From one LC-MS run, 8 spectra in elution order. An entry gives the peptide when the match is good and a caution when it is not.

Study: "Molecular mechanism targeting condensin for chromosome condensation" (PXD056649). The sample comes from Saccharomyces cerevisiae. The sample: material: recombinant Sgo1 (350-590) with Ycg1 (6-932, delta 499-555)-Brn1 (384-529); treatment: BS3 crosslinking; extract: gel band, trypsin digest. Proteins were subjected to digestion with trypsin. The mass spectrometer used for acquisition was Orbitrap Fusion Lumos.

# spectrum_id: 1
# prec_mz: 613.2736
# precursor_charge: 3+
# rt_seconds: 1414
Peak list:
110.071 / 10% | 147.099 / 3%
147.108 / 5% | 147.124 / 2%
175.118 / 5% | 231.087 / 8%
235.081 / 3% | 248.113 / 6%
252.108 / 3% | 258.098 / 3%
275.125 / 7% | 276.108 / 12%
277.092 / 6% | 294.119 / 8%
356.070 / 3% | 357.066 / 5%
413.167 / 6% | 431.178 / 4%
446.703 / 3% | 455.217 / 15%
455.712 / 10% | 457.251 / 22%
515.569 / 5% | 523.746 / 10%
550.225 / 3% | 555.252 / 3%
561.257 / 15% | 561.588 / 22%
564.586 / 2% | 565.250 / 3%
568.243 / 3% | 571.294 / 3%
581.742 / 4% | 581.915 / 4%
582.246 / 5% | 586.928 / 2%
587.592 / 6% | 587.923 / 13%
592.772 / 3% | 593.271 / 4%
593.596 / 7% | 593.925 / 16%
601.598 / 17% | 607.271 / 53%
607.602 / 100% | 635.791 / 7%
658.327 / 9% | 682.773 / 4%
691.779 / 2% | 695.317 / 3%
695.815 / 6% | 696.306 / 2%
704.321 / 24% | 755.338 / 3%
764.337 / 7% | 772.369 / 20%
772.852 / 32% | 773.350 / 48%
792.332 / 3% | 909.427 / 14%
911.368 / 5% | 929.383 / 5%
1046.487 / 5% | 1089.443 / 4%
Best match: [Acetyl]-NHHHSHHHNSNGPQR (85%)
Modified residues: acetylation on the N-terminus
Bond coverage: 11 of 14
Order taken from the database: S5-H6, G12-Q14
Identified fragments:
175.118: y1+ +R
457.251: y4+ +GPQ
571.294: y5+ +N
658.327: y6+ +S
772.369: y7+ +N
909.427: y8+ +H
455.217: y8++
1046.487: y9+ +H
523.746: y9++
635.791: y11++ +SH
704.321: y12++ +H
772.852: y13++ +H
515.569: y13+++
561.257: y14+++ +H
294.119: b2+ +[Acetyl]-NH
431.178: b3+ +H
792.332: b6+ +HSH
929.383: b7+ +H
755.338: y7-NH3+
446.703: y8-NH3++
695.317: y12-H2O++
695.815: y12-NH3++
764.337: y13-NH3++
276.108: b2-H2O+
277.092: b2-NH3+
413.167: b3-H2O+
550.225: b4-H2O+
911.368: b7-H2O+
581.742: b9-H2O++
682.773: b11-NH3++
607.271: p-H2O+++
607.602: p-NH3+++
252.108: int. HN
275.125: int. HH
110.071: imm(H)
561.588: y14+++ iso1
773.350: y13++ iso1

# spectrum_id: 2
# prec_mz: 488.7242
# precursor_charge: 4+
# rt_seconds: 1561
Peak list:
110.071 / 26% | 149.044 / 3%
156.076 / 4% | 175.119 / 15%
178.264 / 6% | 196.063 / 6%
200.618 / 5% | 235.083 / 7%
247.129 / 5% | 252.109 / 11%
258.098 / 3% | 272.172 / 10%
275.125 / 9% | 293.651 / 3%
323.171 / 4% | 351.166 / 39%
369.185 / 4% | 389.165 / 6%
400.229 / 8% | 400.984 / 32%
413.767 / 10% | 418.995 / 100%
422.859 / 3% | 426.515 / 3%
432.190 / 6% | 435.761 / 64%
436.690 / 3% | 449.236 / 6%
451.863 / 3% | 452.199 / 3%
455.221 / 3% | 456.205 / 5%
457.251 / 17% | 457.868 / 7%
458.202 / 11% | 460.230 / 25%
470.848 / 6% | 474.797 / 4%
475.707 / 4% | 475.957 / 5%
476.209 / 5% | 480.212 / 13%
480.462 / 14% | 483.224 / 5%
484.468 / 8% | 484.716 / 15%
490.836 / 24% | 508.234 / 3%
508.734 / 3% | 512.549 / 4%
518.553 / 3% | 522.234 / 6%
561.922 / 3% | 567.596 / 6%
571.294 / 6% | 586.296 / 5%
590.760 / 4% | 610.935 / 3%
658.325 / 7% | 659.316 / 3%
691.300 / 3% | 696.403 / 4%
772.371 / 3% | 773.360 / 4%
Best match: RNHHHSHHHNSNGPQR (80%)
Identified fragments:
175.119: y1+ +R
400.229: y3+ +PQ
200.618: y3++
457.251: y4+ +G
571.294: y5+ +N
658.325: y6+ +S
772.371: y7+ +N
455.221: y8++ +H
522.234: b8++
432.190: b10+++ +HN
691.300: b11++ +S
484.468: p-NH3++++
110.071: imm(H)
484.716: p-NH3++++ iso1

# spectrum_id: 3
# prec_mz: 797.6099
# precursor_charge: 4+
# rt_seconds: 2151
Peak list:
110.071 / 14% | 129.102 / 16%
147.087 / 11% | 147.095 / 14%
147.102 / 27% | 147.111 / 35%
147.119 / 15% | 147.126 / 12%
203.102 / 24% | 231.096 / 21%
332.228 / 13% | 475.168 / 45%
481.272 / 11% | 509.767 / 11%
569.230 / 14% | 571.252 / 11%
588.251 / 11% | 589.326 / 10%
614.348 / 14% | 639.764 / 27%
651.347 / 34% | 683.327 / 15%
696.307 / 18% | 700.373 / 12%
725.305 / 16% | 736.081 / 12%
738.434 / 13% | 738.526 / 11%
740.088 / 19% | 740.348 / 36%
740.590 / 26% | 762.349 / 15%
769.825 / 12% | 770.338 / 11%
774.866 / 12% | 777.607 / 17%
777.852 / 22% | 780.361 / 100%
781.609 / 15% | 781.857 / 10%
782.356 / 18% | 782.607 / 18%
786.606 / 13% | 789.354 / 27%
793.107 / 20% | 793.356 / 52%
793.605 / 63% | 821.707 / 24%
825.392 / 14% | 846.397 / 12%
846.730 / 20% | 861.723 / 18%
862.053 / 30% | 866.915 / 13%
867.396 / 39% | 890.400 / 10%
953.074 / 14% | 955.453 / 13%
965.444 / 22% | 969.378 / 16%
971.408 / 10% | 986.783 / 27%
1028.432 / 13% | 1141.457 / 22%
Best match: TEDEIHEDTAHLM[Oxidation]TTSNNNSNNKNEK[Carbamidomethyl]K (70%) or TEDEIHEDTAHLM[Oxidation]TTSNNNSNNK[Carbamidomethyl]NEKK (5%)
Identified fragments, assuming the first:
147.111: y1+ +K
332.228: y2+ +K[Carbamidomethyl]
509.767: y8++
774.866: y13++
825.392: y14++ +T
955.453: y16++ +LM[Oxidation]
740.348: y19+++ +TAH
821.707: y21+++ +ED
867.396: y22+++ +H
740.088: y25++++ +DEI
231.096: b2+ +TE
475.168: b4+ +DE
588.251: b5+ +I
725.305: b6+ +H
969.378: b8+ +ED
1141.457: b10+ +TA
639.764: b11++ +H
696.307: b12++ +L
769.825: b13++ +M[Oxidation]
971.408: b17++
1028.432: b18++ +N
129.102: y1-H2O+
890.400: y15-NH3++
203.102: a2+
781.609: p-CH4SO++++
793.107: p-H2O++++
793.356: p-NH3++++
110.071: imm(H)
781.857: p-CH4SO++++ iso1
793.605: p-NH3++++ iso1

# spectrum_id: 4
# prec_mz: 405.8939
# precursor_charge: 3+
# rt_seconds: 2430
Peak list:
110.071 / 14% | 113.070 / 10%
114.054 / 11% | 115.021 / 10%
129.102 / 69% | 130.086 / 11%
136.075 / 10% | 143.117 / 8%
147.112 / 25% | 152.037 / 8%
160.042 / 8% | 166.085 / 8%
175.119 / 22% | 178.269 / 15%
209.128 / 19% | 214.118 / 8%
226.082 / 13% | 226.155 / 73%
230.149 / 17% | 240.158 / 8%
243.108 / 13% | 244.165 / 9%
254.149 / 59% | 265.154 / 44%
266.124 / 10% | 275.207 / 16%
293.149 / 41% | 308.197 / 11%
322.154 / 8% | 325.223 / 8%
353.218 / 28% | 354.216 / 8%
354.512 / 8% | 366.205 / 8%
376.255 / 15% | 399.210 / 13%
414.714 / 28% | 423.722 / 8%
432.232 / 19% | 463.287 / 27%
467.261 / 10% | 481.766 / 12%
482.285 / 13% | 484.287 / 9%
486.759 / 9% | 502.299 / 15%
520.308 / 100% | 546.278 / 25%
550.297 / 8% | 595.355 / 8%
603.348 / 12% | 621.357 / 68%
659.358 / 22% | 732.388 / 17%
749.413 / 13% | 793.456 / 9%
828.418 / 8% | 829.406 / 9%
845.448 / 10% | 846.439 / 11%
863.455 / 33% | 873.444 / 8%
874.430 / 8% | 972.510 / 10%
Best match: [Delta:H(2)C(2)]-NLVNQTGSTKK (90%)
Modified residues: an acetaldehyde adduct on the N-terminus
Bond coverage: 9 of 10
Order taken from the database: N1-L2
Identified fragments:
147.112: y1+ +K
275.207: y2+ +K
376.255: y3+ +T
463.287: y4+ +S
520.308: y5+ +G
621.357: y6+ +T
749.413: y7+ +Q
863.455: y8+ +N
432.232: y8++
481.766: y9++ +V
254.149: b2+ +[Delta:H(2)C(2)]-NL
353.218: b3+ +V
467.261: b4+ +N
129.102: y1-H2O+
130.086: y1-NH3+
502.299: y5-H2O+
603.348: y6-H2O+
732.388: y7-NH3+
366.205: y7-H2O++
845.448: y8-H2O+
423.722: y8-NH3++
113.070: a1+
226.155: a2+
325.223: a3+
214.118: int. VN
230.149: int. TK
243.108: int. NQ

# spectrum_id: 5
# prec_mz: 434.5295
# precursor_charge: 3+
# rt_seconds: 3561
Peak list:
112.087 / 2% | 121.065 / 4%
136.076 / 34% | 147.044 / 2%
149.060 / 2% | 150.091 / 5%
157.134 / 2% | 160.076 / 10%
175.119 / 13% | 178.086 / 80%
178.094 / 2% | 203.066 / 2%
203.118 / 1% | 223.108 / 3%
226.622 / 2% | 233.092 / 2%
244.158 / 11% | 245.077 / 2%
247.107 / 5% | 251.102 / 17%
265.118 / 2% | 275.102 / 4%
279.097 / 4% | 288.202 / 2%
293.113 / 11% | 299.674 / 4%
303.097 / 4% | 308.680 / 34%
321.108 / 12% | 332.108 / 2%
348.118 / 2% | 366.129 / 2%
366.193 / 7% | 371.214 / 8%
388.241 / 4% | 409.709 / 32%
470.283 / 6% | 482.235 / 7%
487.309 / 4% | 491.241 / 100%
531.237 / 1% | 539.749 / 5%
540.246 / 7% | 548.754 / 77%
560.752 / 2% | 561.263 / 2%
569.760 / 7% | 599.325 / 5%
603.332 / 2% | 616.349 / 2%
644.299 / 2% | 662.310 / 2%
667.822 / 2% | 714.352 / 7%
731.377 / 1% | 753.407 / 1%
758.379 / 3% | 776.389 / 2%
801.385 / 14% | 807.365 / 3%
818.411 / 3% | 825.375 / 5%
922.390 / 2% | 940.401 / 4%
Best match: [Acetyl]-YDYSDEVGRR (85%)
Modified residues: acetylation on the N-terminus
Bond coverage: 8 of 9
Order taken from the database: G8-R9
Identified fragments:
175.119: y1+ +R
388.241: y3+ +GR
487.309: y4+ +V
244.158: y4++
616.349: y5+ +E
308.680: y5++
731.377: y6+ +D
366.193: y6++
818.411: y7+ +S
409.709: y7++
491.241: y8++ +Y
548.754: y9++ +D
321.108: b2+ +[Acetyl]-YD
371.214: y3-NH3+
470.283: y4-NH3+
599.325: y5-NH3+
299.674: y5-H2O++
714.352: y6-NH3+
801.385: y7-NH3+
482.235: y8-H2O++
539.749: y9-H2O++
540.246: y9-NH3++
303.097: b2-H2O+
178.086: a1+
293.113: a2+
203.066: int. SD
223.108: int. YS-CO
233.092: int. YS-H2O
245.077: int. DE
251.102: int. YS
279.097: int. DY
332.108: int. SDE
348.118: int. DYS-H2O
366.129: int. DYS
112.087: imm(R-NH3)
136.076: imm(Y)

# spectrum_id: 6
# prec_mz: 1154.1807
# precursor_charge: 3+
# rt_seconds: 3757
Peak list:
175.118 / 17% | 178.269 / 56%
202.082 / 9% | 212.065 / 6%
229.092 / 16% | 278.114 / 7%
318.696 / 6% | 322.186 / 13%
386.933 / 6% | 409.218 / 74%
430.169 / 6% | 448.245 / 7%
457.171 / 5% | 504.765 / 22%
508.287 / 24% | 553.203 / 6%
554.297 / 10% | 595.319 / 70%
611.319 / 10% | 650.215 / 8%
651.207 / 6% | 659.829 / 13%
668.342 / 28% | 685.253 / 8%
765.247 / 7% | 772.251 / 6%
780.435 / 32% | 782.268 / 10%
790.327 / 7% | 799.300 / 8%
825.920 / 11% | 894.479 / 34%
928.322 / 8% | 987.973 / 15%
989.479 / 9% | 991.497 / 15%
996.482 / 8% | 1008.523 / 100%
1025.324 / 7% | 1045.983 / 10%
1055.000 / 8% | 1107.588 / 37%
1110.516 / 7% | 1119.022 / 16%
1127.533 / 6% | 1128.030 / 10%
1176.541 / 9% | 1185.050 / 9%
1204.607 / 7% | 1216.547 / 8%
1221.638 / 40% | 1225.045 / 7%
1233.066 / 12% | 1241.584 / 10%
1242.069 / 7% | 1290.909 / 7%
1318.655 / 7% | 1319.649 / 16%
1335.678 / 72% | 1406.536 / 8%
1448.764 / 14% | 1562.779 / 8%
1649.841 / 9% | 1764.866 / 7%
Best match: GTSNNNNNYNNFDNNNSNINNVNNK[Carbamidomethyl]SVSFR (90%)
Modified residues: carbamidomethylation on K25
Bond coverage: 16 of 29
Order taken from the database: G1-Y9, F12-D13, S17-N18
Identified fragments:
175.118: y1+ +R
322.186: y2+ +F
409.218: y3+ +S
508.287: y4+ +V
595.319: y5+ +S
780.435: y6+ +K[Carbamidomethyl]
894.479: y7+ +N
1008.523: y8+ +N
504.765: y8++
1107.588: y9+ +V
554.297: y9++
1221.638: y10+ +N
611.319: y10++
1335.678: y11+ +N
668.342: y11++
1448.764: y12+ +I
1649.841: y14+ +SN
996.482: y17++ +NNN
1127.533: y19++ +FD
1241.584: y21++ +NN
991.497: y8-NH3+
1204.607: y10-NH3+
1318.655: y11-NH3+
659.829: y11-NH3++
987.973: y17-NH3++
1119.022: y19-NH3++
1233.066: y21-NH3++
457.171: b5-NH3+
685.253: b7-NH3+
799.300: b8-NH3+
202.082: int. SN
229.092: int. NN
278.114: int. NY
430.169: int. SNNN
1128.030: y19++ iso1

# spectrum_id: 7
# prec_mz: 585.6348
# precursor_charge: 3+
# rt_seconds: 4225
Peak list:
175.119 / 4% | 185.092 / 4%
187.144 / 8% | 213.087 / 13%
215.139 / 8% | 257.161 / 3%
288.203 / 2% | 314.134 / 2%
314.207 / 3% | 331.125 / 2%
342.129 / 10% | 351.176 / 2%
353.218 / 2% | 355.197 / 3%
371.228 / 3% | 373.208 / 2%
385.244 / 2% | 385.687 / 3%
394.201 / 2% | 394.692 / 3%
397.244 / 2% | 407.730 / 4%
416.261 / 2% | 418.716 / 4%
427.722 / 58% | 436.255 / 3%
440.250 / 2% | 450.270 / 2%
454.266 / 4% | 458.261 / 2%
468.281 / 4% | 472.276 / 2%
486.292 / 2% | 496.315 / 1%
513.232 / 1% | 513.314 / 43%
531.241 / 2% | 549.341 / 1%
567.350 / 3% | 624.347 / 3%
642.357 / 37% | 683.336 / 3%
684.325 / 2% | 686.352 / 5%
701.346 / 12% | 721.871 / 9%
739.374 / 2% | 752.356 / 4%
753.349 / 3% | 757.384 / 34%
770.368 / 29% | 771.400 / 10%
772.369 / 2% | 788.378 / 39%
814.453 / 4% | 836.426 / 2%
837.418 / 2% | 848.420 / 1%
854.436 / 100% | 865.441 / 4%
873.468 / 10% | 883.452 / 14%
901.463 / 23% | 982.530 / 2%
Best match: [Acetyl]-KSLSQDSIPDEPQLR (85%)
Modified residues: acetylation on the N-terminus
Bond coverage: 11 of 14
Order taken from the database: K1-L3, Q5-D6
Identified fragments:
175.119: y1+ +R
288.203: y2+ +L
416.261: y3+ +Q
513.314: y4+ +P
257.161: y4++
642.357: y5+ +E
757.384: y6+ +D
854.436: y7+ +P
427.722: y7++
371.228: b3+ +[Acetyl]-KSL
458.261: b4+ +S
701.346: b6+ +QD
351.176: b6++
788.378: b7+ +S
394.692: b7++
901.463: b8+ +I
624.347: y5-H2O+
739.374: y6-H2O+
836.426: y7-H2O+
837.418: y7-NH3+
418.716: y7-H2O++
353.218: b3-H2O+
440.250: b4-H2O+
683.336: b6-H2O+
684.325: b6-NH3+
770.368: b7-H2O+
385.687: b7-H2O++
883.452: b8-H2O+
873.468: a8+
185.092: int. PD-CO
213.087: int. PD
331.125: int. SQD
342.129: int. PDE

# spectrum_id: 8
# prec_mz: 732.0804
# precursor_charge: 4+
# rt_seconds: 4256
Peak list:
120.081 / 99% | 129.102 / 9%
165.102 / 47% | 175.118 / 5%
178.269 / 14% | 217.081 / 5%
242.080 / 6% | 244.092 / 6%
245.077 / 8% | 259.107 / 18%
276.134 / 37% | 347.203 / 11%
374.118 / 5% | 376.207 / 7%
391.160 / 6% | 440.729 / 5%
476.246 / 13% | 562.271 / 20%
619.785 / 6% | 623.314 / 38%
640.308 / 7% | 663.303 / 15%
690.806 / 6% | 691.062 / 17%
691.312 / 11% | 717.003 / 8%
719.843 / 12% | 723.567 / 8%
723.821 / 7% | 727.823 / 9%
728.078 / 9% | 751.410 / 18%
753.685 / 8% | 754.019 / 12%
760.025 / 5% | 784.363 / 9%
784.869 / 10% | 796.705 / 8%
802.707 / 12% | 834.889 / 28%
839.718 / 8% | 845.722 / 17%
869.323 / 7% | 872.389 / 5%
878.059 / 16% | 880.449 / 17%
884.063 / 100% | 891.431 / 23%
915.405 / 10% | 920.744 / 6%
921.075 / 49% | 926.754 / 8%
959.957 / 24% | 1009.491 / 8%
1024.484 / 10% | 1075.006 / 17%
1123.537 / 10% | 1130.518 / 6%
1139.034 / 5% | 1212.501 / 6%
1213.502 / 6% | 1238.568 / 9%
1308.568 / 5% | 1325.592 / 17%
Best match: FQDEEQTEHLTELSDNEEKFEATR (75%)
Identified fragments:
175.118: y1+ +R
347.203: y3+ +AT
476.246: y4+ +E
623.314: y5+ +F
751.410: y6+ +K
376.207: y6++
880.449: y7+ +E
440.729: y7++
1009.491: y8+ +E
1123.537: y9+ +N
562.271: y9++
1238.568: y10+ +D
619.785: y10++
1325.592: y11+ +S
663.303: y11++
719.843: y12++ +L
784.363: y13++ +E
834.889: y14++ +T
891.431: y15++ +L
959.957: y16++ +H
640.308: y16+++
1024.484: y17++ +E
1075.006: y18++ +T
717.003: y18+++
1139.034: y19++ +Q
802.707: y20+++ +E
845.722: y21+++ +E
926.754: y23+++ +QD
276.134: b2+ +FQ
391.160: b3+ +D
165.102: y3-H2O++
1308.568: y11-NH3+
1130.518: y19-NH3++
259.107: b2-NH3+
727.823: p-NH3++++
217.081: int. DE-CO
244.092: int. QD
245.077: int. DE
374.118: int. DEE
120.081: imm(F)
728.078: p-NH3++++ iso1
784.869: y13++ iso1